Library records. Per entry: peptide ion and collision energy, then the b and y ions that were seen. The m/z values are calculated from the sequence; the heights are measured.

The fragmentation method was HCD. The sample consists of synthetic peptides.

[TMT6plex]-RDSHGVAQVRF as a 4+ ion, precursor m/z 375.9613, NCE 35
(166.0863, 2.00) "y1";(193.6393, 1.00) "b1 2+";(242.4679, 39.99) "b4 3+";(251.1528, 11.00) "b2 2+";(261.4751, 6.00) "b5 3+";(294.6688, 7.00) "b3 2+"
(322.1874, 10.00) "y2";(363.1982, 37.01) "b4 2+";(386.2713, 2.00) "b1";(391.7090, 100.00) "b5 2+";(421.2558, 22.00) "y3";(441.2432, 16.00) "b6 2+"
(457.2538, 2.00) "y8 2+";(476.7617, 5.00) "b7 2+";(501.2982, 4.00) "b2";(549.3143, 15.00) "y4";(588.3303, 3.00) "b3";(620.3515, 18.99) "y5"
(782.4106, 2.00) "b5"

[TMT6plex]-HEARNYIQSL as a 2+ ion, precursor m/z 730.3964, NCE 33
(132.1019, 6.00) "y1";(219.1339, 12.00) "y2";(347.1925, 11.00) "y3";(367.2291, 21.00) "b1";(419.2301, 14.00) "b5 2+";(496.2717, 28.00) "b2"
(500.7617, 24.00) "b6 2+";(557.3038, 49.00) "b7 2+";(621.3331, 100.00) "b8 2+";(664.8491, 50.98) "b9 2+";(964.5211, 35.01) "y8";(1000.5162, 6.00) "b6"
(1093.5636, 21.00) "y9";(1113.6002, 11.00) "b7";(1241.6588, 6.00) "b8"

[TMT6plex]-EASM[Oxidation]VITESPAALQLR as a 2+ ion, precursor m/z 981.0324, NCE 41
(175.1190, 58.98) "y1";(288.2030, 8.00) "y2";(359.2128, 100.00) "b1";(416.2616, 11.00) "y3";(430.2499, 56.98) "b2";(517.2819, 68.02) "b3"
(529.3456, 13.00) "y4";(664.3173, 21.00) "b4";(763.3857, 21.00) "b5";(768.4727, 39.99) "y7";(855.5047, 58.01) "y8";(876.4698, 12.00) "b6"
(984.5472, 31.01) "y9";(1085.5950, 50.00) "y10";(1106.5601, 3.00) "b8";(1193.5922, 3.00) "b9";(1198.6790, 36.01) "y11";(1297.7474, 29.00) "y12"

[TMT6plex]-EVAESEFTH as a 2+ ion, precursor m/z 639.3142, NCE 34
(156.0768, 100.00) "y1";(257.1244, 36.01) "y2";(359.2128, 10.00) "b1";(404.1928, 6.00) "y3";(458.2812, 10.00) "b2";(529.3184, 10.00) "b3"
(533.2354, 1.00) "y4";(620.2675, 2.00) "y5";(658.3609, 20.00) "b4";(745.3929, 14.00) "b5";(820.3472, 1.00) "y7";(874.4355, 45.00) "b6"
(1021.5040, 21.00) "b7";(1122.5516, 15.00) "b8"

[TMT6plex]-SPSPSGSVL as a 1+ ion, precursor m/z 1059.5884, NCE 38
(231.1703, 4.00) "y2";(317.2022, 100.00) "b1";(414.2550, 5.00) "b2";(462.2558, 1.00) "y5";(501.2870, 52.98) "b3";(559.3086, 28.00) "y6"
(646.3406, 3.00) "y7";(685.3718, 8.00) "b5";(742.3933, 9.00) "b6";(743.3934, 9.00) "y8";(829.4253, 17.00) "b7";(928.4937, 5.00) "b8"

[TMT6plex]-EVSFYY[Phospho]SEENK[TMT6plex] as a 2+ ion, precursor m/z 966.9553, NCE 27
(359.2128, 81.01) "b1";(376.2757, 42.99) "y1";(458.2812, 100.00) "b2";(490.3187, 48.00) "y2";(545.3132, 47.00) "b3";(619.3613, 27.00) "y3"
(692.3817, 31.01) "b4";(748.4039, 8.00) "y4";(787.8525, 1.00) "y10 2+";(835.4359, 20.00) "y5";(855.4450, 21.00) "b5";(1078.4656, 12.00) "y6"
(1098.4746, 9.00) "b6";(1185.5067, 2.00) "b7";(1241.5288, 11.00) "y7";(1314.5493, 4.00) "b8";(1388.5973, 6.00) "y8";(1475.6293, 11.00) "y9"

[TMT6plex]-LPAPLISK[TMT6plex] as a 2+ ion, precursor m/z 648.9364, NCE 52
(343.2543, 100.00) "b1";(376.2757, 48.00) "y1";(440.3070, 20.00) "b2";(463.3078, 93.02) "y2";(511.3441, 18.99) "b3";(576.3918, 42.99) "y3"
(608.3969, 1.00) "b4";(689.4759, 13.00) "y4";(721.4810, 2.00) "b5";(786.5287, 16.00) "y5";(857.5658, 4.00) "y6";(954.6185, 2.00) "y7"

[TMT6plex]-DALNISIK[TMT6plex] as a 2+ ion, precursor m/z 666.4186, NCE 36
(345.1971, 64.99) "b1";(376.2757, 79.00) "y1";(416.2343, 64.01) "b2";(489.3598, 29.00) "y2";(529.3184, 50.00) "b3";(576.3918, 79.98) "y3"
(643.3613, 100.00) "b4";(689.4759, 30.00) "y4";(756.4453, 50.00) "b5";(803.5188, 39.99) "y5";(843.4774, 45.00) "b6";(916.6029, 18.99) "y6"
(956.5614, 15.00) "b7";(987.6400, 26.00) "y7"